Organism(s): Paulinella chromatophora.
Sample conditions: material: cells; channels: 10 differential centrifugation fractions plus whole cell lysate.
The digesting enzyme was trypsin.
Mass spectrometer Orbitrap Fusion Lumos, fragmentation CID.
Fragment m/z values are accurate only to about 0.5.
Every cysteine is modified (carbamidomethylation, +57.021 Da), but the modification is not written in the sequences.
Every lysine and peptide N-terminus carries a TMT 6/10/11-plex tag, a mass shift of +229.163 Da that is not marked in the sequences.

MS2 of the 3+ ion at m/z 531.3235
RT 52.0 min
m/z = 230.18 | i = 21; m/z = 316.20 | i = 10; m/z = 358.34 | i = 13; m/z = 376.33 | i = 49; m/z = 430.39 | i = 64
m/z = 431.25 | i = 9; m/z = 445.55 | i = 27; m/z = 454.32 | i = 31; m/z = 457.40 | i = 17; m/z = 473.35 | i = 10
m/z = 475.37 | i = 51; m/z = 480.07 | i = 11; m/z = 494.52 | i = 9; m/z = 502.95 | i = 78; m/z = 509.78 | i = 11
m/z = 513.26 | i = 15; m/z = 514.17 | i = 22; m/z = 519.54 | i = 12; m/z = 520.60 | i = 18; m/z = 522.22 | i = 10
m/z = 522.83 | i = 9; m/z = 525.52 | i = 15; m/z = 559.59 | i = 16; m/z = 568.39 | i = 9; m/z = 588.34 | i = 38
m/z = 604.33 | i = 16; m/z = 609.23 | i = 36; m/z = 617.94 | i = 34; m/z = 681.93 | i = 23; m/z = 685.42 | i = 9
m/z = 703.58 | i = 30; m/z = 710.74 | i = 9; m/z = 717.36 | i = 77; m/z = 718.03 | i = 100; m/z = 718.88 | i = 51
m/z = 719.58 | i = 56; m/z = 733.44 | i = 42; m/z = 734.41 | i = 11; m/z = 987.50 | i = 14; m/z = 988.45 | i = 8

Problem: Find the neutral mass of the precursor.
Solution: Mass (neutral) 1590.949 Da, computed as (m/z − 1.00728) × 3.

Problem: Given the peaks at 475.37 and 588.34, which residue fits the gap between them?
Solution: Spacing 112.97 -> leucine or isoleucine (L/I), residue mass 113.08.

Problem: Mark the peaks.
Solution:
y1+	376.33
y2+	475.37
y3+	588.34
y4+	703.58
y5++	430.39
y7++	568.39
y8++	617.94
b3+	604.33
b4+	733.44
b5++	445.55
b6++	502.95
b8++	609.23
b2+ or y2-H2O+	457.40
b7++ or y7-H2O++	559.59
p-H2O+++	525.52
b4+ 13C	734.41

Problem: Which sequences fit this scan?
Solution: QVFERDIVK
ID confidence: secure, 99%

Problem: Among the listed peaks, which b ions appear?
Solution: b3, b4, b5, b6 and b8.

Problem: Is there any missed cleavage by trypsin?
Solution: After R5; 1 in total.